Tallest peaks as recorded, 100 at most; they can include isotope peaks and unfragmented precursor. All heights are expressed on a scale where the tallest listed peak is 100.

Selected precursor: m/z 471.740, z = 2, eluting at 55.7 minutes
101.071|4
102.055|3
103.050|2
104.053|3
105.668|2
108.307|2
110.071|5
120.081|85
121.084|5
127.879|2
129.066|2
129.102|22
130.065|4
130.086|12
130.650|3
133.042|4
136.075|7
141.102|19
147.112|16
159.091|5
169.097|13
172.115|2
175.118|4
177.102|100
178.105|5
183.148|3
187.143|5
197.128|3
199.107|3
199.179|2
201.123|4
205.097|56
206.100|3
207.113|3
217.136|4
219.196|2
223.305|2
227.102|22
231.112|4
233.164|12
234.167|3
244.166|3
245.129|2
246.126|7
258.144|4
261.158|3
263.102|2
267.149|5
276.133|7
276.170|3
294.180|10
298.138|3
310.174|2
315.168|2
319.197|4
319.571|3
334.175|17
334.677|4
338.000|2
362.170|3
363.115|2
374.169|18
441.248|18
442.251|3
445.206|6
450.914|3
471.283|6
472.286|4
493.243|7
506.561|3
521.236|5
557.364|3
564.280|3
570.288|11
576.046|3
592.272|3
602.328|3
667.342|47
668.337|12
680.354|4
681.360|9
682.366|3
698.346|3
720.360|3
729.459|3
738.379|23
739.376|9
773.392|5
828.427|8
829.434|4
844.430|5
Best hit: GFAPEFFK (near certain, 99%)
Formula: C48H63N9O11; Share of listed intensity explained: 68%; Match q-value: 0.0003; Protein match: Titin-like isoform X3 (LOC116288075, A0A6P8HDK5); Protein positions: 10921-10928; Measured neutral mass: 941.465 Da; Order taken from the database: G1-F2
What each peak is: 147.112 y1, 294.180 y2, 441.248 y3, 570.288 y4, 667.342 y5, 334.175 y5++, 738.379 y6, 205.097 b2, 276.133 b3, 129.102 y1-H2O, 130.086 y1-NH3, 276.170 y2-H2O, 177.102 a2, 141.102 int. AP-CO, 169.097 int. AP, 199.107 int. PE-CO, 227.102 int. PE, 298.138 int. APE, 374.169 int. PEF, 445.206 int. FAPE, 521.236 int. PEFF, 102.055 immonium E, 120.081 immonium F, 121.084 immonium F isotope, 178.105 a2 isotope, 206.100 b2 isotope, 334.677 y5++ isotope, 442.251 y3 isotope

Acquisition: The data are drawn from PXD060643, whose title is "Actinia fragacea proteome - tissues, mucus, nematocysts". Sample from Actinia fragacea. Sample details: material: nematocysts; extract: SDT buffer protein extract, trypsin digest. enzyme=trypsin. The experiment used Q Exactive HF as its mass spectrometer.